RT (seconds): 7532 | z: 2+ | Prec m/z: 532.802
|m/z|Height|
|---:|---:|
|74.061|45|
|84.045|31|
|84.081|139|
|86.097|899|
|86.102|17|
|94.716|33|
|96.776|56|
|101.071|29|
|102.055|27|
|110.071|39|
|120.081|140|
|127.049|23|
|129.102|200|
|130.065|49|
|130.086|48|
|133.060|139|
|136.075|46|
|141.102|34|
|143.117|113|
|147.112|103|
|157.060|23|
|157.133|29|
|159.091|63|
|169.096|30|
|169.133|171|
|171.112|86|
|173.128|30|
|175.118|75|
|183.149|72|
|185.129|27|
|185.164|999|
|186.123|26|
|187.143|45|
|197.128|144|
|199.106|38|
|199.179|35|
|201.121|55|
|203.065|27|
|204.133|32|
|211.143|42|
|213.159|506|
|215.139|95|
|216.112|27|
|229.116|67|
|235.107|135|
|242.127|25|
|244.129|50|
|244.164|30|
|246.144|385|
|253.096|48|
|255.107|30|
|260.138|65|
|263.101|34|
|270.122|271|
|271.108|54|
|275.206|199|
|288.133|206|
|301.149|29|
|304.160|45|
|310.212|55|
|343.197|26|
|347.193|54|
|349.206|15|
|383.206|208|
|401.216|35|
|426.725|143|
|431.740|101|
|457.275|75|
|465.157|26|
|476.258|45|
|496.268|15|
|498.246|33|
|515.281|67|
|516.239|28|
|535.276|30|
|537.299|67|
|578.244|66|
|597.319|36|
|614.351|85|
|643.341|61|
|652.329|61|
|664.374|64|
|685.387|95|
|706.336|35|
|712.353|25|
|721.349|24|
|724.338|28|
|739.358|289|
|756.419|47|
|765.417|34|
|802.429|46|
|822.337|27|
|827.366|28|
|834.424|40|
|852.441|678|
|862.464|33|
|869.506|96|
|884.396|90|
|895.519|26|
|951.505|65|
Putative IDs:
  LVLSDFN[Deamidated]KK	98%
Modified residues: deamidation on N7
Calculated monoisotopic mass: 1063.5914 Da
Explained intensity: 52%
Measured neutral mass: 1063.589 Da
Stretches of unproven order: F6-N7
Matched peaks: 84.08 K-NH3 immonium, 86.10 L/I immonium, 120.08 F immonium, 129.10 y1-H2O, 130.09 y1-NH3, 147.11 y1, 173.13 int(LS-CO), 185.16 a2, 201.12 int(LS), 203.07 int(SD), 213.16 b2, 235.11 int(DF-CO), 244.13 int(N[Deamidated]K), 263.10 int(DF), 275.21 y2, 426.73 y7++, 465.16 int(SDFN[Deamidated]), 476.26 y8++, 537.30 y4, 652.33 y5, 721.35 y6-H2O, 739.36 y6, 834.42 y7-H2O, 852.44 y7, 951.51 y8

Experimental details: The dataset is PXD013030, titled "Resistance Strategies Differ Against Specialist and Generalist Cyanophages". Sample details: organism: Synechococcus; treatment: cyanophage infection. The digestion used trypsin. Spectra were acquired by HCD fragmentation; the instrument was Q Exactive.